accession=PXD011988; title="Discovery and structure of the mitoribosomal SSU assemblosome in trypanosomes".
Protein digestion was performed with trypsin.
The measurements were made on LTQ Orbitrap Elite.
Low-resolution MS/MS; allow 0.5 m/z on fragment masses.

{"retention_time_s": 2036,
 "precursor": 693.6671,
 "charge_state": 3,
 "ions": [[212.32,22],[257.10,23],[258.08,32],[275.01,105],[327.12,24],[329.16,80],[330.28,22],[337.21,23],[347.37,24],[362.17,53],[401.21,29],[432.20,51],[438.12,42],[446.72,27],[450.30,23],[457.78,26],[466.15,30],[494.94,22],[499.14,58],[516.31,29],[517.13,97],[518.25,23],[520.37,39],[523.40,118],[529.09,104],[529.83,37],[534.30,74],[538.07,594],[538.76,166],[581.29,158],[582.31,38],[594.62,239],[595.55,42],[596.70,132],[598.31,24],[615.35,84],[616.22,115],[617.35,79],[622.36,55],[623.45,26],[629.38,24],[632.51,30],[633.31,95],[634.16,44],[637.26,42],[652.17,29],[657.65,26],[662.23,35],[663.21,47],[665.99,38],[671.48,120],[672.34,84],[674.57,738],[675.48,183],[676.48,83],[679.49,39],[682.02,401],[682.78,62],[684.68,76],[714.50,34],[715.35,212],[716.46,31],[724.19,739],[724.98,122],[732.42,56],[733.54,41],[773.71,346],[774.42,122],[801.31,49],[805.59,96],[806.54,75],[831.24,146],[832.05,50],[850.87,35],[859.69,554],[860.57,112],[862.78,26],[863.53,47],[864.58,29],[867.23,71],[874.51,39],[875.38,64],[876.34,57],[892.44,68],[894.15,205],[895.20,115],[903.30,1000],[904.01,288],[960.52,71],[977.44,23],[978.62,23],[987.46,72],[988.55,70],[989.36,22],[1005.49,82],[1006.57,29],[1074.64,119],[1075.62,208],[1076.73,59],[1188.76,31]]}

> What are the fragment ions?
[(257.10, "b2-H2O"), (275.01, "b2"), (329.16, "y3"), (362.17, "b3"), (466.15, "y4"), (517.13, "b5-NH3"), (518.25, "b5-NH3 iso1"), (523.40, "y5"), (534.30, "b5"), (538.07, "y11++"), (594.62, "y12++"), (615.35, "b6-H2O"), (616.22, "b6-NH3"), (622.36, "y6"), (623.45, "y6 iso1"), (633.31, "b6"), (634.16, "b6 iso1"), (674.57, "y13++"), (715.35, "b7-NH3 or y14-NH3++"), (724.19, "y14++"), (732.42, "b7"), (773.71, "y15++"), (831.24, "y16++"), (859.69, "y17++"), (863.53, "y9"), (864.58, "y9 iso1"), (892.44, "b8"), (894.15, "y18-H2O++"), (903.30, "y18++"), (1005.49, "b9"), (1006.57, "b9 iso1"), (1074.64, "y11")]

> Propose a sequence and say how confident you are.
- C(+57.02)NSGDVVC(+57.02)LPNGIAVGHGPR	confident, 99%

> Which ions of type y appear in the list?
y3, y4, y5, y6, y9, y11, y12, y13, y14, y15, y16, y17 and y18.

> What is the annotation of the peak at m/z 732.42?
The signal at m/z 732.42 is annotated b7: the first 7 residues (CNSGDVV), charge 1+.

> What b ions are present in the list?
b2, b3, b5, b6, b7, b8 and b9.